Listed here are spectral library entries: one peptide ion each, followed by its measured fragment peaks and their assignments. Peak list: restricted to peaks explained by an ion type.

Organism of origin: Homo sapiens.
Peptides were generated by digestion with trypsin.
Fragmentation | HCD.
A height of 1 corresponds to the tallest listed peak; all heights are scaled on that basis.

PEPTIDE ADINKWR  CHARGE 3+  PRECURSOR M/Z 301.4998
#1 m=603.337 i=0.949 <y4>
#2 m=586.311 i=0.232 <y4-NH3>
#3 m=489.294 i=0.465 <y3>
#4 m=416.227 i=0.131 <y6²⁺>
#5 m=407.718 i=0.061 <y6-NH3²⁺>
#6 m=361.199 i=0.433 <y2>
#7 m=358.715 i=0.109 <y5²⁺>
#8 m=350.201 i=0.078 <y5-NH3²⁺>
#9 m=344.171 i=0.056 <y2-NH3>
#10 m=293.657 i=0.083 <y4-NH3²⁺>
#11 m=243.145 i=0.050 <int(NK)>
#12 m=229.117 i=0.059 <int(DI)>
#13 m=228.135 i=0.045 <int(IN)>
#14 m=201.124 i=1.000 <int(DI-CO)>
#15 m=187.072 i=0.069 <b2>
#16 m=175.119 i=0.352 <y1>
#17 m=159.077 i=0.102 <a2>
Posterior probability: 0.99